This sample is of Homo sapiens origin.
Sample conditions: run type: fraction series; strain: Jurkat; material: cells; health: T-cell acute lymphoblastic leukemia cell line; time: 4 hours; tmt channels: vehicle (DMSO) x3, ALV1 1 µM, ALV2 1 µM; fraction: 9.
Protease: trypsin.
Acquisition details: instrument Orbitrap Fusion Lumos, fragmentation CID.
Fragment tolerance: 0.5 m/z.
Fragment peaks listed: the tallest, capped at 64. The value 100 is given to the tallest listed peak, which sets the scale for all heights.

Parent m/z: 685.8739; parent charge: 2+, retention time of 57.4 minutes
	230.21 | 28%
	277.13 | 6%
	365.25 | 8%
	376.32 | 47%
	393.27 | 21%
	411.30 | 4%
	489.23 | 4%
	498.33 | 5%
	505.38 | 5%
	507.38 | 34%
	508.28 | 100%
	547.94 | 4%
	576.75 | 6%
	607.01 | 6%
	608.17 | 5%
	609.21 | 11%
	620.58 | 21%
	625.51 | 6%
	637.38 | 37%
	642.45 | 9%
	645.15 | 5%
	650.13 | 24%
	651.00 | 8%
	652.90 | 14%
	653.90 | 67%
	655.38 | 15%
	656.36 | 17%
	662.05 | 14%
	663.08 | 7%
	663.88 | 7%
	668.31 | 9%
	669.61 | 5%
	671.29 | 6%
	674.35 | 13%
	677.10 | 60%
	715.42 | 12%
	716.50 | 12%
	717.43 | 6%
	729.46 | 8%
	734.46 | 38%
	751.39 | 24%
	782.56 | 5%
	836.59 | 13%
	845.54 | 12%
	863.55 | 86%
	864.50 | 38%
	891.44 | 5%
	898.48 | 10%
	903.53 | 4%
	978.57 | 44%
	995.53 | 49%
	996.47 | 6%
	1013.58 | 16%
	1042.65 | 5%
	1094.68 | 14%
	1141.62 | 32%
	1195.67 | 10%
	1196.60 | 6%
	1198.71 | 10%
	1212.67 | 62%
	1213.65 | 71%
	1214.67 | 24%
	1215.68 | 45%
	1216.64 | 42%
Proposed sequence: (tmt)-YDENLMK(tmt) (confidence 0.99)
Theoretical neutral mass: 1369.7317 Da
Precursor error: +1.1 ppm
Share of listed intensity explained: 45%
Bond coverage: 6 of 6
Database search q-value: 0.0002
From protein: Retinoic acid-induced protein 1 (RAI1, Q7Z5J4)
What each peak is: a1 365.25; y1 376.32; b1 393.27; y2 507.38; b2 508.28; y3 620.58; b3 637.38; prec-H2O²⁺ 677.10; y4-H2O 716.50; y4 734.46; b4 751.39; y5-H2O 845.54; y5 863.55; y6 978.57; b6 995.53; b6+i 996.47